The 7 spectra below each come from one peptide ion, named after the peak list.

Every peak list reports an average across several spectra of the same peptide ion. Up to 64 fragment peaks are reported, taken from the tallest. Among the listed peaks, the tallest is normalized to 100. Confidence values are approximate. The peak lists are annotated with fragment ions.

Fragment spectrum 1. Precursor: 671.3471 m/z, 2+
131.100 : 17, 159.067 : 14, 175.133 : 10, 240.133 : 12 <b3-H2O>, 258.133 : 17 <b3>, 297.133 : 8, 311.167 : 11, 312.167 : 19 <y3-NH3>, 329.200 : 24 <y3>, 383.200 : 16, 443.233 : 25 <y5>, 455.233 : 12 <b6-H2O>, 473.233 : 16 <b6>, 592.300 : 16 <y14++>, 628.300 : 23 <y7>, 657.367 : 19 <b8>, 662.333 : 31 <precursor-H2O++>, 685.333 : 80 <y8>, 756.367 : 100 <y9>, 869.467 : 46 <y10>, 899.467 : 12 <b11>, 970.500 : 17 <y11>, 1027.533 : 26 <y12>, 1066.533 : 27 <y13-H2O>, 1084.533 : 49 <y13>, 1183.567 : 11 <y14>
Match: SAVGGTLAGGQGGPGR
Posterior probability: 99%

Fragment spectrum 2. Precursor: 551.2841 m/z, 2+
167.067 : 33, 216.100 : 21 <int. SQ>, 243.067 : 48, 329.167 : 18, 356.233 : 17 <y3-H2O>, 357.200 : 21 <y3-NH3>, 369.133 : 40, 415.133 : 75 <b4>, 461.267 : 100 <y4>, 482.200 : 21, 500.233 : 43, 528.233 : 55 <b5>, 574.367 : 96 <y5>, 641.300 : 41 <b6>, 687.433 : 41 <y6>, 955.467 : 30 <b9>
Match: Q(-17.03)MGDILSQVK
Posterior probability: 90%
From protein: Protein unc-13 homolog A (Unc13a, Q62768)
Position in protein: 1331-1340

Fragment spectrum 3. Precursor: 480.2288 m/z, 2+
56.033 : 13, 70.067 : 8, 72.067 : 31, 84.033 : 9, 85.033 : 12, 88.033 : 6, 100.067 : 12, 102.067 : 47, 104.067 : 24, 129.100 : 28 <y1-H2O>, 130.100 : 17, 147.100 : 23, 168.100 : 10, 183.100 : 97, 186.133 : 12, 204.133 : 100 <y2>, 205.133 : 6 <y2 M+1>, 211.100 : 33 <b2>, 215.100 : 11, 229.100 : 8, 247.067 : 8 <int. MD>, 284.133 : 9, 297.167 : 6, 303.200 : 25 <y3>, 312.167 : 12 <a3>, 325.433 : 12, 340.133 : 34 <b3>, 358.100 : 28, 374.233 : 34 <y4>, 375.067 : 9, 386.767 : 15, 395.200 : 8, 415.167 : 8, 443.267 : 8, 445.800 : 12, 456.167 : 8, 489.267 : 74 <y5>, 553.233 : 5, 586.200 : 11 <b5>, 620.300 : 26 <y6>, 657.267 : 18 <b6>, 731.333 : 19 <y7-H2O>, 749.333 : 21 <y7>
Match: E(-18.01)VEMDAVGK
Posterior probability: 99%
From protein: Carbamoyl-phosphate synthase [ammonia], mitochondrial (Cps1, P07756)
Position in protein: 1175-1183

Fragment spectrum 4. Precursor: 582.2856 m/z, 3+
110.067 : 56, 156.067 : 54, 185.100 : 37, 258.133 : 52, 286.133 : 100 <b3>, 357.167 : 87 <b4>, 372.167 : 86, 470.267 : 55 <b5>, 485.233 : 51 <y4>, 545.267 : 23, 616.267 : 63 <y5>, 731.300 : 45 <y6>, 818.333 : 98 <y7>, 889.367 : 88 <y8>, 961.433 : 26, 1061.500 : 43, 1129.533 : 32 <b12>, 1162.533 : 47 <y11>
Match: DGIAIITTAASDMLSEH
Posterior probability: 99%
From protein: Glutamate receptor ionotropic, NMDA 2B (Grin2b, Q00960)
Position in protein: 295-311

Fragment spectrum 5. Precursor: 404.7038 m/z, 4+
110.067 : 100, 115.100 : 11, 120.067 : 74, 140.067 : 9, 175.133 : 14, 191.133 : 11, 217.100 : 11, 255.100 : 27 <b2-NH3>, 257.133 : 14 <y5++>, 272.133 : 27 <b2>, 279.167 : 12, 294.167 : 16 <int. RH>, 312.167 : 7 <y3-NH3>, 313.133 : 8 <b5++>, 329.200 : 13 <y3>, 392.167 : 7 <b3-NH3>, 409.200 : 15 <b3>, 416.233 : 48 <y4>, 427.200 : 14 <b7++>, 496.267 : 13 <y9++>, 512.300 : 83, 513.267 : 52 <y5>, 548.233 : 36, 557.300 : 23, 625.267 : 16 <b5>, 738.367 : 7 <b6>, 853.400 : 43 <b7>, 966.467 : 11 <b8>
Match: DRHSELDLHPSGPR
Posterior probability: 99%
From protein: Syntaphilin (Snph, B5DF41)
Position in protein: 344-357

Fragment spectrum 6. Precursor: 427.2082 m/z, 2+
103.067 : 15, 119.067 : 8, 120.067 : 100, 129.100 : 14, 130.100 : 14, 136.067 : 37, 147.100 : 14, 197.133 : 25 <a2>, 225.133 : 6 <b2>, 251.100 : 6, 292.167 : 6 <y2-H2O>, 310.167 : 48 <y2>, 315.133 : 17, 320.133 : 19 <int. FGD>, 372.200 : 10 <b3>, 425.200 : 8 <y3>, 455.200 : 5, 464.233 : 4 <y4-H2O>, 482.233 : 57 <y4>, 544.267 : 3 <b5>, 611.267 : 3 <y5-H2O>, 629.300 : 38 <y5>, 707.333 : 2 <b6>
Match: Q(-17.03)IFGDYK
Posterior probability: 99%
From protein: Myelin proteolipid protein (Plp1, P60203)
Position in protein: 99-105

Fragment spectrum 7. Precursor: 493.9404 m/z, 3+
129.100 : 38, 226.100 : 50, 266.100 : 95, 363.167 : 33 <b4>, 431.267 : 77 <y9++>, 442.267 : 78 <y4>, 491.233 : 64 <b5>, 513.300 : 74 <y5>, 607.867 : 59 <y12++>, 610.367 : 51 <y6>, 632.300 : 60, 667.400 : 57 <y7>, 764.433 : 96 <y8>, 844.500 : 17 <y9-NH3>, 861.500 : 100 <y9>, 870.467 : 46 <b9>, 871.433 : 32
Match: Q(-17.03)GPPQKPPGPAGPIR
Posterior probability: 99%
From protein: Synapsin-1 (Syn1, P09951)
Position in protein: 586-600

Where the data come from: Material from Rattus norvegicus was analysed. The spectra were recorded with CID fragmentation.